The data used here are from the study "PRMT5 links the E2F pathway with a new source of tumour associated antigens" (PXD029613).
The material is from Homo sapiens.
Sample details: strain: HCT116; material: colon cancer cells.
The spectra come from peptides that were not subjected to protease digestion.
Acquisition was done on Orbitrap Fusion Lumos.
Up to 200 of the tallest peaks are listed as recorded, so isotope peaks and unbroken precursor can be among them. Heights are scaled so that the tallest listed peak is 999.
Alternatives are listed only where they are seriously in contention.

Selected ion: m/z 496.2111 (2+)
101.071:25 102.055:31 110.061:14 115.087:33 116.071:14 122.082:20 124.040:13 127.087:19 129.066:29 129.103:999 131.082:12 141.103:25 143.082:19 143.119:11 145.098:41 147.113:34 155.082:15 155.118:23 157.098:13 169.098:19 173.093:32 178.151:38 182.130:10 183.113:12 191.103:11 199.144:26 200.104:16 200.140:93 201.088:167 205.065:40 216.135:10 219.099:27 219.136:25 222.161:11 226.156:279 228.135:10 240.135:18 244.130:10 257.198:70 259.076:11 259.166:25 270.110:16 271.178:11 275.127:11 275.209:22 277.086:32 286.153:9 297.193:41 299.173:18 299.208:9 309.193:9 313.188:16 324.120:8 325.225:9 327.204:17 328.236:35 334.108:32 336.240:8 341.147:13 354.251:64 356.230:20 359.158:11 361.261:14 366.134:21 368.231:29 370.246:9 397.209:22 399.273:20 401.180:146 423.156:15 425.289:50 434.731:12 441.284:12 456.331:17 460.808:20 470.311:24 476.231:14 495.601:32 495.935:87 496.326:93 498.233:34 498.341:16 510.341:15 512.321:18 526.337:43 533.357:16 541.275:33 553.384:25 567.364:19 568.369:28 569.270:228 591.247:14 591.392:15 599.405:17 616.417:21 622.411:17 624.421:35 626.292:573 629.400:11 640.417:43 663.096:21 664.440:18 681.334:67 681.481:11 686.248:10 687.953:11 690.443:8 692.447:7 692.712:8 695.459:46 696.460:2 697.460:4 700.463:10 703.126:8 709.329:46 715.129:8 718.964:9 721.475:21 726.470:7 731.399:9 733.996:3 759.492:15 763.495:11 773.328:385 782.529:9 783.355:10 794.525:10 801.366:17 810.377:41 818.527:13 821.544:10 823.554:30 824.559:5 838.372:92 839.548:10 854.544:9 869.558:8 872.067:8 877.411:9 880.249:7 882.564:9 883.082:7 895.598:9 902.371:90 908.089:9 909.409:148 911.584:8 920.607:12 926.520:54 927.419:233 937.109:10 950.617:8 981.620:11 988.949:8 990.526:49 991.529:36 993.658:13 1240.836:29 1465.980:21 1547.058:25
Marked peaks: y2+ +EA at 219.099; y3+ +M[+15.9949] at 366.134; y4+ +G at 423.156; y6+ +PA at 591.247; b2+ +RE at 286.153; b3+ +D at 401.180; b4+ +P at 498.233; b5+ +A at 569.270; b6+ +G at 626.292; b7+ +M[+15.9949] at 773.328; b8+ +E at 902.371; y2-H2O+ at 201.088; y4-CH4SO+ at 359.158; b7-CH4SO+ at 709.329; b8-CH4SO+ at 838.372; a5+ at 541.275; int GM[+15.9949]E at 334.108; int DPAG at 341.147; imm(E) at 102.055
Putative peptide: REDPAGM[+15.9949]EA
Estimated confidence: 99%
Theoretical neutral mass: 990.4077 Da
Precursor mass error: -0.0 ppm
Matched intensity: 31%
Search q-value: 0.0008
Protein match: SH2 domain-containing protein 3A (SH2D3A, Q9BRG2)
Neutral mass: 990.408 Da